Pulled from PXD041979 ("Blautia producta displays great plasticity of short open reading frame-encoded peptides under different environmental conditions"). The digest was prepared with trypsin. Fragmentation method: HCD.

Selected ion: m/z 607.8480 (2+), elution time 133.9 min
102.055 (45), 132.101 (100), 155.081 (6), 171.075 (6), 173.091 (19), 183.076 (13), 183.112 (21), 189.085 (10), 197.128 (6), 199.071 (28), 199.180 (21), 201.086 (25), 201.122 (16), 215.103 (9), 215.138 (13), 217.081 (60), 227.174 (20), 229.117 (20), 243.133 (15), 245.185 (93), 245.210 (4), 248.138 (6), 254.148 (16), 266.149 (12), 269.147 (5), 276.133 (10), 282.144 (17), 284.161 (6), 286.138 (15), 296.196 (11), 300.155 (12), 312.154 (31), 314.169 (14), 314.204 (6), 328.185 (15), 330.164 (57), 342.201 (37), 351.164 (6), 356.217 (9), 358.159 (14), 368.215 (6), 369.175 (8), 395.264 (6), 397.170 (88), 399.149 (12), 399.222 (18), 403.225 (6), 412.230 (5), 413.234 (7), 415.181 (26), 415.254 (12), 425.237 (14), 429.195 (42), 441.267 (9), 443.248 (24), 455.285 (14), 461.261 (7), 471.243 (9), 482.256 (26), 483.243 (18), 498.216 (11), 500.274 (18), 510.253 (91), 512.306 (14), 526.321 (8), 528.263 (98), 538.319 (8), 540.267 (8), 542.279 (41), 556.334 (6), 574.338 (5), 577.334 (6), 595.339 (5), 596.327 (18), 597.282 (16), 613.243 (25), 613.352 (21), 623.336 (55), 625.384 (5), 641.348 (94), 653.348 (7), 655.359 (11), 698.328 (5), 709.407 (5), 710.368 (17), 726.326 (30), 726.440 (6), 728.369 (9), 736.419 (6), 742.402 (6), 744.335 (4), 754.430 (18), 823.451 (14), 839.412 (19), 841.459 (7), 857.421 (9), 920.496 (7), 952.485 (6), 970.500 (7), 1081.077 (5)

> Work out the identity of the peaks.
* 102.055 = a1
* 132.101 = y1
* 173.091 = a2
* 183.076 = b2-H2O
* 183.112 = internal IS-H2O
* 189.085 = internal SE-CO
* 199.071 = internal SE-H2O
* 201.086 = b2
* 201.122 = internal IS
* 215.103 = internal VD
* 215.138 = internal EL-CO
* 217.081 = internal SE
* 227.174 = y2-H2O
* 229.117 = internal DL
* 243.133 = internal EL
* 245.185 = y2
* 282.144 = b3-H2O
* 286.138 = internal AVD
* 296.196 = internal IIS-H2O
* 300.155 = b3
* 312.154 = internal ISE-H2O
* 314.204 = internal IIS
* 328.185 = internal VDL
* 330.164 = internal ISE
* 342.201 = internal DLI
* 356.217 = y3-H2O
* 397.170 = b4-H2O
* 399.222 = internal AVDL
* 415.181 = b4
* 441.267 = internal VDLI
* 443.248 = y4-H2O
* 455.285 = internal DLII
* 461.261 = y4
* 510.253 = b5-H2O
* 528.263 = b5
* 556.334 = y5-H2O
* 574.338 = y5
* 613.352 = a6
* 623.336 = b6-H2O
* 641.348 = b6
* 726.440 = a7
* 736.419 = b7-H2O
* 754.430 = b7
* 823.451 = b8-H2O
* 841.459 = b8
* 952.485 = b9-H2O
* 970.500 = b9

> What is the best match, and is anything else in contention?
EAVDLIISELI (prob. 0.99)

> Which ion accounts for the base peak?
Ion: y1. m/z: 132.101. Corresponds to the last residue (I), charge 1+.

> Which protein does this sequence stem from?
ATPase (GXM18_12065, A0ABX6J7V3), residues 92 to 102.

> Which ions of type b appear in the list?
b2, b3, b4, b5, b6, b7, b8 and b9.

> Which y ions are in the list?
y1, y2, y4 and y5.